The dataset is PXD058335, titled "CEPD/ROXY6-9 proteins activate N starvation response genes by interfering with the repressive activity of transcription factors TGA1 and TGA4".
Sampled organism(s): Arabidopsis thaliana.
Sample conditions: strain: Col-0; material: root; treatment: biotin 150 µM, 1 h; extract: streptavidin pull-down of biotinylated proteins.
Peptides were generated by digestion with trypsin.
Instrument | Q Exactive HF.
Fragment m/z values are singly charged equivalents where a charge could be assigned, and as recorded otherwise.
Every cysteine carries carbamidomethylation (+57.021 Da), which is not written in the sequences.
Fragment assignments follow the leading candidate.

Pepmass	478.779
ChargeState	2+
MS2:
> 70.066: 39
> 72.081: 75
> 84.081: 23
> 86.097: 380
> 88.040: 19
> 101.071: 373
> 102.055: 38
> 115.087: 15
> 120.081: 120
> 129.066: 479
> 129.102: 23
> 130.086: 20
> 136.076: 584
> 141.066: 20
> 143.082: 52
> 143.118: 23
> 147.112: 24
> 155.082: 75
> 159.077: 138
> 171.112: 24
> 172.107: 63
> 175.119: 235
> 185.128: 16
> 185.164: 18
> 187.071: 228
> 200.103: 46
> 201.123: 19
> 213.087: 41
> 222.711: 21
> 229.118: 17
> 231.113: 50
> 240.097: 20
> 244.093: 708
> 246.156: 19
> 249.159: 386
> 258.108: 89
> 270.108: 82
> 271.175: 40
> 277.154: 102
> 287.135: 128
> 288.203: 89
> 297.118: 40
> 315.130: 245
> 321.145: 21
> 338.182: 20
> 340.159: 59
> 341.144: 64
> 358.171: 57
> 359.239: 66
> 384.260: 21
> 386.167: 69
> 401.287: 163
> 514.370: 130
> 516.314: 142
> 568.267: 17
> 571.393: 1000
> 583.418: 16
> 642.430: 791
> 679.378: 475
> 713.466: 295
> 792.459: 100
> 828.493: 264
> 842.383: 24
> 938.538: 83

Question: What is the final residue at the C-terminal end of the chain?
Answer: Residue: arginine (R).

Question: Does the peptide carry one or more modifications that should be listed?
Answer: No.

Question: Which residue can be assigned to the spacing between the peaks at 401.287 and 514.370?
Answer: Measured gap 113.083 versus residue mass 113.084: a match to leucine or isoleucine (L/I).

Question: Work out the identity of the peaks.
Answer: immonium L/I 86.097; immonium D 88.040; a2 101.071; int AA-CO 115.087; b2 129.066; int AA 143.082; int GL-CO 143.118; int AD-CO 159.077; int GL 171.112; y1 175.119; int AD 187.071; int AAG 200.103; b3 244.093; int ADA 258.108; y2-NH3 271.175; a4 287.135; y2 288.203; b4-H2O 297.118; b4 315.130; a5 358.171; y3-NH3 384.260; b5 386.167; y3 401.287; y4 514.370; y5 571.393; y6 642.430; y7 713.466; y8 828.493

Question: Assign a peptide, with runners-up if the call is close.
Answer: GADAAGLLLR (very high, 99%)

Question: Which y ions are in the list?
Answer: y1, y2, y3, y4, y5, y6, y7 and y8.